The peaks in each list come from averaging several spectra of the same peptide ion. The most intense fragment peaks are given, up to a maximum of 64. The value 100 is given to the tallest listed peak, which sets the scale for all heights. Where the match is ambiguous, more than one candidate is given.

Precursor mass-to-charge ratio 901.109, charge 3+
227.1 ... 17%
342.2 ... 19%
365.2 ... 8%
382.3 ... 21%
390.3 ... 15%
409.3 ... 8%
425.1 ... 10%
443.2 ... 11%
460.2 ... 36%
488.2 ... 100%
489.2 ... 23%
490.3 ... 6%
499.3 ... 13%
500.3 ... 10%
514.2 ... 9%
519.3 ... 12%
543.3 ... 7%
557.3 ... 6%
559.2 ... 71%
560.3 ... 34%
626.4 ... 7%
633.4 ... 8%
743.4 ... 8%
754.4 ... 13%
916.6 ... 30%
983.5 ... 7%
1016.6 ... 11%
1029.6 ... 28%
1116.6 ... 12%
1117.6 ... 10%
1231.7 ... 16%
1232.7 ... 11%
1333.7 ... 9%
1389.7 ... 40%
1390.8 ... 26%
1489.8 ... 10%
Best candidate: E[Glu->pyro-Glu]N[Deamidated]NFALPAVNC[Carbamidomethyl]VGTDSINAVLETAAK
Estimated probability: 75%
Lower-ranked matches: E[Glu->pyro-Glu]NN[Deamidated]FALPAVNC[Carbamidomethyl]VGTDSINAVLETAAK - 10%
The doubt is over which residue is modified.
Protein: Fructose-bisphosphate aldolase class 2 (fbaA, P0AB71); Residues: 27-52
What each peak is under the best match:
227.1 ... 17% b2
342.2 ... 19% none
365.2 ... 8% none
382.3 ... 21% none
390.3 ... 15% y4
409.3 ... 8% none
425.1 ... 10% none
443.2 ... 11% none
460.2 ... 36% a4
488.2 ... 100% b4
489.2 ... 23% b4 iso1
490.3 ... 6% none
499.3 ... 13% none
500.3 ... 10% none
514.2 ... 9% none
519.3 ... 12% y5
543.3 ... 7% none
557.3 ... 6% none
559.2 ... 71% b5
560.3 ... 34% b5 iso1
626.4 ... 7% none
633.4 ... 8% none
743.4 ... 8% none
754.4 ... 13% none
916.6 ... 30% y9
983.5 ... 7% none
1016.6 ... 11% none
1029.6 ... 28% y10
1116.6 ... 12% y11
1117.6 ... 10% y11 iso1
1231.7 ... 16% y12
1232.7 ... 11% y12 iso1
1333.7 ... 9% none
1389.7 ... 40% y14
1390.8 ... 26% y14 iso1
1489.8 ... 10% none

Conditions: The origin of the sample is Escherichia coli. These are HCD spectra. Fragment m/z values are accurate only to about 0.5.